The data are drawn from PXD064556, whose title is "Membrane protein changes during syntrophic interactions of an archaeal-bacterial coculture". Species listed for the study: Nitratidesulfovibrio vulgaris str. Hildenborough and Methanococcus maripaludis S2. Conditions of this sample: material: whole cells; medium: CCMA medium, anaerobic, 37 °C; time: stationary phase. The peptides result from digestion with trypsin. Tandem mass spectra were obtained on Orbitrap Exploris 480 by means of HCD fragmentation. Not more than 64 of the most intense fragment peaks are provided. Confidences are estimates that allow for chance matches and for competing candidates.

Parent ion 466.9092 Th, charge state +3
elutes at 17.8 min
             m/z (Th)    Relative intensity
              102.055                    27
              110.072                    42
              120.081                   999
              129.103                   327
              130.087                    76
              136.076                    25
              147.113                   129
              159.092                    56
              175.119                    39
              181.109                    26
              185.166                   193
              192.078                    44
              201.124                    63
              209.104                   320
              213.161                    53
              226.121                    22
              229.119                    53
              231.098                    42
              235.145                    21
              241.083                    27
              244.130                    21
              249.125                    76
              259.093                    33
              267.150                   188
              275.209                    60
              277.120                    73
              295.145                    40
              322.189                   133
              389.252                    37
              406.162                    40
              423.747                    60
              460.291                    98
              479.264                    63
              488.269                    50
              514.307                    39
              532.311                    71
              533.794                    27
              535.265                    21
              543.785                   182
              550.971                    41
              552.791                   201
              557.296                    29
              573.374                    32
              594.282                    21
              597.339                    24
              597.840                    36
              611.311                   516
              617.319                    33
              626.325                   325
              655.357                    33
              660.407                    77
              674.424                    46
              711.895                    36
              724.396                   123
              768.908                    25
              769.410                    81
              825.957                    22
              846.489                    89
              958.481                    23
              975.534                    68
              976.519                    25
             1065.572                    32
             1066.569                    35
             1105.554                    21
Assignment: FFEEWKEQKK
Est. probability: 99%
PTMs: none; Chemical formula: C67H95N15O18; Calculated monoisotopic mass: 1397.6980 Da; Taxon: Methanococcus maripaludis; Precursor neutral mass: 1397.706 Da; Residues the ladder does not order: E7-Q8
What each peak is: 102.06 [imm(E)], 120.08 [imm(F)], 129.10 [y(1)-H2O], 130.09 [y(1)-NH3], 147.11 [y(1)], 159.09 [imm(W)], 231.10 [internal EE-CO], 241.08 [internal EE-H2O], 249.13 [internal FE-CO], 259.09 [internal EE], 267.15 [a(2)], 275.21 [y(2)], 277.12 [internal FE], 295.15 [b(2)], 406.16 [internal FEE], 423.75 [y(6)^2], 479.26 [y(7)-H2O^2], 488.27 [y(7)^2], 532.31 [y(4)], 543.79 [y(8)-H2O^2], 552.79 [y(8)^2], 617.32 [y(9)-H2O^2], 626.33 [y(9)^2], 660.41 [y(5)], 846.49 [y(6)], 975.53 [y(7)]